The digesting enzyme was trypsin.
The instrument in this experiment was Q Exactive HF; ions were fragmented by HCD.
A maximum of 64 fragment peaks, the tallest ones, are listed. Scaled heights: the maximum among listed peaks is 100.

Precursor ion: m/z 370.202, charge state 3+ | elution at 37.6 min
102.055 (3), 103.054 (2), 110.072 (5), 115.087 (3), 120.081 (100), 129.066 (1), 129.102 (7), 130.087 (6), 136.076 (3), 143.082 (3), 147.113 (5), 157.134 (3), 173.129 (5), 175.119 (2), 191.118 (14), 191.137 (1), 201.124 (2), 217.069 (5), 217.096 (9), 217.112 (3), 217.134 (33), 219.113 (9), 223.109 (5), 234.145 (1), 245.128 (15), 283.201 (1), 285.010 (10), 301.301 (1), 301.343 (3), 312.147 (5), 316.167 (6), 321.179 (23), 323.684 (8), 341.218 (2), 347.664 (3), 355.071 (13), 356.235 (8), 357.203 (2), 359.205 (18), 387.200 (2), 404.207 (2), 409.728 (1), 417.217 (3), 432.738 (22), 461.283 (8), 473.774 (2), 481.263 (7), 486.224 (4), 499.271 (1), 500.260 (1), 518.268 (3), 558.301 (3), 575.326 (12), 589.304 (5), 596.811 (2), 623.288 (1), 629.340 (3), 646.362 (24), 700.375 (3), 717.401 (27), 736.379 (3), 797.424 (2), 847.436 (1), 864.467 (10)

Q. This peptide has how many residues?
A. Its length is 10 residues.

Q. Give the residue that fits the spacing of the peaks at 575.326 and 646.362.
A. The interval measures 71.036 and matches alanine (A), residue mass 71.037.

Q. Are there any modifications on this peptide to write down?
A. No, nothing to report.

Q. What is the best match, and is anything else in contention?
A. {"FPFAANSRAK": 0.99}

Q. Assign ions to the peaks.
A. int. AA-CO = 115.09 | F immonium = 120.08 | y1-H2O+ = 129.10 | y1-NH3+ = 130.09 | int. AA = 143.08 | y1+ = 147.11 | int. FA-CO = 191.12 | y2-NH3+ = 201.12 | a2+ = 217.13 | int. FA = 219.11 | b2+ = 245.13 | int. PFA = 316.17 | y9+++ = 321.18 | y6++ = 323.68 | y7++ = 359.21 | int. PFAA = 387.20 | y8++ = 432.74 | y4+ = 461.28 | y9++ = 481.26 | y5-NH3+ = 558.30 | y5+ = 575.33 | y6-NH3+ = 629.34 | y6+ = 646.36 | y7-NH3+ = 700.38 | y7+ = 717.40 | y8-NH3+ = 847.44 | y8+ = 864.47